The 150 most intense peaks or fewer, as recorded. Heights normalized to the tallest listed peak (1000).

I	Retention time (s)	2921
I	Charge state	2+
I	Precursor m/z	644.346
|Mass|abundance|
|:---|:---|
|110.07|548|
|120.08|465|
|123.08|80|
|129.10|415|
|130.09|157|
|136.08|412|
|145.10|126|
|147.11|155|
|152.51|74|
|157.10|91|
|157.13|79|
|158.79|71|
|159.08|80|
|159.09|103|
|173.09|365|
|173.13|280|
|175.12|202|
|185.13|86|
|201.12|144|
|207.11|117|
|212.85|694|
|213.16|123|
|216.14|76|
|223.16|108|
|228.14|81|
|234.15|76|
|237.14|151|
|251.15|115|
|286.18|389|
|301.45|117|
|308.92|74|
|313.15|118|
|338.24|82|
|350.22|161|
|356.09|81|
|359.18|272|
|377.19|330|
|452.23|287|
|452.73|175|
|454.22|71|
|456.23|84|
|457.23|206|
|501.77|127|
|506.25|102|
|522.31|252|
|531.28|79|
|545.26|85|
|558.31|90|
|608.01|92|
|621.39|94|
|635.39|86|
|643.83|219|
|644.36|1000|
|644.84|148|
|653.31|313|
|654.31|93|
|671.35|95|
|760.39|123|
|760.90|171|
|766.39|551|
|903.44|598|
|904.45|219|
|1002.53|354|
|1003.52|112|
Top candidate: TAIVHLFEW(+15.99)R
Assignment confidence: 0.90
Molecular formula: C61H90N16O15
Calculated mass: 1286.6772 Da
Explained intensity: 52%
Backbone bonds with an ion: 7 of 9
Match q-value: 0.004
Protein match: Alpha-amylase (amy2a, Q6P5J0)
Protein positions: 26-35
Residues the ladder does not order: T1-A2, F7-E8
Fragment assignments:
y_1	175.12
y_2	377.19
y_4	653.31
y_5	766.39
y_6	903.44
y_6(2+)	452.23
y_7	1002.53
y_7(2+)	501.77
y_8(2+)	558.31
b_2	173.09
b_3	286.18
b_5	522.31
b_6	635.39
y_2-H2O	359.18
a_2	145.10
internal-AI-CO	157.13
internal-AI	185.13
internal-IV	213.16
internal-HL-CO	223.16
internal-VH	237.14
internal-HL	251.15
internal-IVH	350.22
imm H	110.07
imm F	120.08
imm W	159.09
y_6(2+)+i	452.73
y_4+i	654.31
y_6+i	904.45

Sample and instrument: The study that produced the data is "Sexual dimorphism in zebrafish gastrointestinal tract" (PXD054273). The sample derives from Danio rerio. Sample conditions: material: gastrointestinal tract. Protein digestion was performed with trypsin. Tandem mass spectra were obtained on Q Exactive HF by means of HCD fragmentation.